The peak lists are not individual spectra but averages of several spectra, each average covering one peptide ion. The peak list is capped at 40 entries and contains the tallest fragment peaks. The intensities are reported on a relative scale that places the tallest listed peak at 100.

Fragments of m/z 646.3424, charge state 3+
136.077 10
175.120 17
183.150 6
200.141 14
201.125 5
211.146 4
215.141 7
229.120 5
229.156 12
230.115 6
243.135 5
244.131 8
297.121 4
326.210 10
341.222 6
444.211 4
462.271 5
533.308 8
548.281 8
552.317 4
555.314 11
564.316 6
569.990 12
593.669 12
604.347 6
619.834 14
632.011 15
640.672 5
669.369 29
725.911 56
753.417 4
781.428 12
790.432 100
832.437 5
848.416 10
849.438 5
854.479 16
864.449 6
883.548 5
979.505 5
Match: [Carbamyl]-DAKELVELFFEEIRR
Posterior probability: 0.90
Not ruled out: DAK[Carbamyl]ELVELFFEEIRR (0.05)
Elemental formula: C87H137N23O27; Matched intensity: 68%; Protein's organism: Escherichia coli; Residues the ladder does not order: L8-R14
Marked peaks (best match): 790.43 [y12++], 725.91 [y11++], 669.37 [y10++], 175.12 [y1], 854.48 [y13++], 619.83 [y9++], 200.14 [internal AK], 781.43 [y12-H2O++], 593.67 [y14+++], 569.99 [y13+++], 555.31 [y8++], 215.14 [internal EL-CO], 229.12 [internal VE], 640.67 [prec-NH3+++], 243.14 [internal EL], 832.44 [y6-NH3], 979.51 [y7-NH3], 201.13 [internal VE-CO]

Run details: The sample analysed here came from Escherichia coli. Fragmentation: HCD.